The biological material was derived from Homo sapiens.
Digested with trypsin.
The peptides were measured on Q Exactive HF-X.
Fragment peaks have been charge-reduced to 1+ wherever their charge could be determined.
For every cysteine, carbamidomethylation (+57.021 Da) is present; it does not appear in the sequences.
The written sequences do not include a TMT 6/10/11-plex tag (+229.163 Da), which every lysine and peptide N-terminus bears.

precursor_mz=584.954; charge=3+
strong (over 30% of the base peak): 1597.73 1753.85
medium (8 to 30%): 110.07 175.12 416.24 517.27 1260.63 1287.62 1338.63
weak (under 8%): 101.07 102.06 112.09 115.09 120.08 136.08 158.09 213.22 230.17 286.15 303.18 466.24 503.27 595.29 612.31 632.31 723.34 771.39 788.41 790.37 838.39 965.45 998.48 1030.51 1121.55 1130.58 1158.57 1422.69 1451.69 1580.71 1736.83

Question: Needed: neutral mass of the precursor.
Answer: Mass (neutral) 1751.840 Da, computed as (m/z − 1.00728) × 3.

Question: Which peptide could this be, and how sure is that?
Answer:
  ADSERQNQEYQR (99%)

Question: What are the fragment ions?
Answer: imm. Q 101.07, imm. E 102.06, imm. R-NH3 112.09, imm. Y 136.08, y1-NH3 158.09, y1 175.12, tag ion 230.17, y2-NH3 286.15, y2 303.18, b2 416.24, y3 466.24, b3 503.27, y4 595.29, b4 632.31, y5 723.34, b5-NH3 771.39, b5 788.41, y7 965.45, b7 1030.51, y8 1121.55, a8 1130.58, b8 1158.57, b9 1287.62

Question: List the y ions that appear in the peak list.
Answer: y1, y2, y3, y4, y5, y7 and y8.

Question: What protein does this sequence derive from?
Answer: Keratin, type I cytoskeletal 19 (KRT19, P08727), residues 354 to 365.

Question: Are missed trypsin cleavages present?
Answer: No cut occurred after R5, so the count is 1.

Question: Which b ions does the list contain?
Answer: b2, b3, b4, b5, b7, b8 and b9.